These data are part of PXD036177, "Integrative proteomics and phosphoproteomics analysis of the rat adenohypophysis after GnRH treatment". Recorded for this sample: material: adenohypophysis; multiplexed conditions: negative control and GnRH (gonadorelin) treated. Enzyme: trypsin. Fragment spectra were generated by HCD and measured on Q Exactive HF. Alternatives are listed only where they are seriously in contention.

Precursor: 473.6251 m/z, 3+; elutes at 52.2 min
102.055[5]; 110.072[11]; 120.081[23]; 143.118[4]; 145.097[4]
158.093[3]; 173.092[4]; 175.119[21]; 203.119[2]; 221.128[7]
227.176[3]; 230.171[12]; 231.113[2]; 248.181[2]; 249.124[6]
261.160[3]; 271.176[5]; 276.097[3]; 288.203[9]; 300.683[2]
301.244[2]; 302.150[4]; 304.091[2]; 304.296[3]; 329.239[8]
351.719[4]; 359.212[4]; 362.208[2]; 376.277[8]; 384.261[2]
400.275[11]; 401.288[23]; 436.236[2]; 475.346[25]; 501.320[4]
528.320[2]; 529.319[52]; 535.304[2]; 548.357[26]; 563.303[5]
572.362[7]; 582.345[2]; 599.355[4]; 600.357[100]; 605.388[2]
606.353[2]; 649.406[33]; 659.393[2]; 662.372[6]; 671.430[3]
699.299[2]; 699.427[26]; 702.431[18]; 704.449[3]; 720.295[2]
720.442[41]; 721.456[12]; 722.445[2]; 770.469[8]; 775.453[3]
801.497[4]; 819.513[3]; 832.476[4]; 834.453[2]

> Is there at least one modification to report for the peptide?
The answer is yes: a TMT 6/10/11-plex tag on the N-terminus.

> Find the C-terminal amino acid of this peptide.
R (arginine).

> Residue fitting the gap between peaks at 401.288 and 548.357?
The match is phenylalanine (F): gap 147.069, residue mass 147.068.

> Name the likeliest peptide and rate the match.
{"(tmt)-VAEAVATFLIR": "99%"}

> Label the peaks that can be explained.
102.055: Imm-E; 120.081: Imm-F; 145.097: internal-AT-28; 158.093: y1-17; 173.092: internal-AT; 175.119: y1; 221.128: internal-TF-28; 227.176: internal-LI; 230.171: whole tag; 231.113: internal-TF-18; 249.124: internal-TF; 261.160: internal-FL; 271.176: y2-17; 288.203: y2; 301.244: a1; 329.239: b1; 351.719: y6-18^2; 362.208: internal-TFL; 384.261: y3-17; 400.275: b2; 401.288: y3; 501.320: a3; 529.319: b3; 548.357: y4; 572.362: a4; 582.345: b4-18; 600.357: b4; 649.406: y5; 671.430: a5; 699.427: b5; 702.431: y6-18; 720.442: y6; 770.469: b6; 801.497: y7-18; 819.513: y7

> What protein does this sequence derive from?
Protein phosphatase methylesterase 1 (Ppme1, Q4FZT2), residues 359 to 369.

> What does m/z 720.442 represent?
The m/z 720.442 peak is y6, meaning the last 6 residues (ATFLIR), charge 1+.

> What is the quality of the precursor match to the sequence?
The theoretical value, m/z 473.6238, yields a relative error of +2.7 ppm.

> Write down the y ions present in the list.
y1, y2, y3, y4, y5, y6 and y7.